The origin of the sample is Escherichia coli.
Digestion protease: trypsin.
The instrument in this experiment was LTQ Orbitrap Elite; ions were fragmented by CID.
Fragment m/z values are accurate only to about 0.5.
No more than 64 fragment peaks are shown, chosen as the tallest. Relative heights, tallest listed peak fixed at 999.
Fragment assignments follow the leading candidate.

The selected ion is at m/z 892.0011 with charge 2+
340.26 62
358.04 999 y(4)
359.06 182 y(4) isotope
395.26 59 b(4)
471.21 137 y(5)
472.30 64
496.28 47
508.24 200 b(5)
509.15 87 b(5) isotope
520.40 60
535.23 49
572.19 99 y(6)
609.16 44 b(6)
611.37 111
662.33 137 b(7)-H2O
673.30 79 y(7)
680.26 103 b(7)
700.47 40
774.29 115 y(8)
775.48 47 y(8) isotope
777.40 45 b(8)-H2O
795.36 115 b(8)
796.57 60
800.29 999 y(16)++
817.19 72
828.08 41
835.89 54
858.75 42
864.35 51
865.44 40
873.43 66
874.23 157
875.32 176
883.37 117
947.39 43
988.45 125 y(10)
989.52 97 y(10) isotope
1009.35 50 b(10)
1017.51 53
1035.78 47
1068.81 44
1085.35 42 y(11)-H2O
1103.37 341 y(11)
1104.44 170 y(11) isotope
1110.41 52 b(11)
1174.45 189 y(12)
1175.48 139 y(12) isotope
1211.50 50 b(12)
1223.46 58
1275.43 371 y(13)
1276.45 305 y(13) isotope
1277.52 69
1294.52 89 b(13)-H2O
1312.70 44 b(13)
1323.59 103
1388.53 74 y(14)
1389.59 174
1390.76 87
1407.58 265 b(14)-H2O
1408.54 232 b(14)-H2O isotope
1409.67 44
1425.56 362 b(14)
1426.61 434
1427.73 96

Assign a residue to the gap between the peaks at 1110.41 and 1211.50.
Measured gap 101.09 versus residue mass 101.05: a match to threonine (T).

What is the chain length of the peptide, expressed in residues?
It contains 18 residues.

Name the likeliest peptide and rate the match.
LAPLITADVDTTTLPGGK (99%)